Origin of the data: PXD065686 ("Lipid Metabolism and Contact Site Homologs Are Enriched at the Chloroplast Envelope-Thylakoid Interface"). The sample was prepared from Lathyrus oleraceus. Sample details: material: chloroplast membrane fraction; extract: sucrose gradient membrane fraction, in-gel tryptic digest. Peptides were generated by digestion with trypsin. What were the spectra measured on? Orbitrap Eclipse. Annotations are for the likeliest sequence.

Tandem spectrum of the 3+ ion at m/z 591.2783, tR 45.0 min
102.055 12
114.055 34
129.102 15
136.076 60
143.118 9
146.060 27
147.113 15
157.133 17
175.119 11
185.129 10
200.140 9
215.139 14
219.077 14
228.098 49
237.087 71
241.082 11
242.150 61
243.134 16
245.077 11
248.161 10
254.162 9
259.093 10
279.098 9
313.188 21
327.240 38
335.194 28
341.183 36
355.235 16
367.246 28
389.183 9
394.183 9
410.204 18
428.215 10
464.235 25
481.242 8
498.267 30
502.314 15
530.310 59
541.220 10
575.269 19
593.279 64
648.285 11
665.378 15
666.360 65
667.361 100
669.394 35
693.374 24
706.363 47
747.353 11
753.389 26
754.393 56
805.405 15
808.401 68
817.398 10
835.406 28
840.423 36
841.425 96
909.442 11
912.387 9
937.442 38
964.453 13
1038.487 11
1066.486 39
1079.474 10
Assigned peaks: 147.11 = y1 +K, 648.29 = y5, 747.35 = y6 +V, 394.18 = b3 +HQQ, 541.22 = b4 +M(ox), 912.39 = b7 +IEE, 129.10 = y1-H2O, 102.06 = immonium E
Peptide: HQQM(ox)IEELVEENEK (confidence 90%)
Formula: C73H118N20O29S
Mass error: +2.1 ppm
Intensity explained: 5%
Backbone bonds with an ion: 6 of 13
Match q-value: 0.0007
Precursor neutral mass: 1770.813 Da
Probable co-eluting peptide: RPIYYDEEIEESTK, 3+, precursor 591.28. Ions: 248.16 = y2, 254.16 = b2, 335.19 = y3, 367.25 = b3, 464.24 = y4, 530.31 = b4, 593.28 = y5, 693.37 = b5, 706.36 = y6, 808.40 = b6, 835.41 = y7, 937.44 = b7, 964.45 = y8, 1066.49 = b8, 1079.47 = y9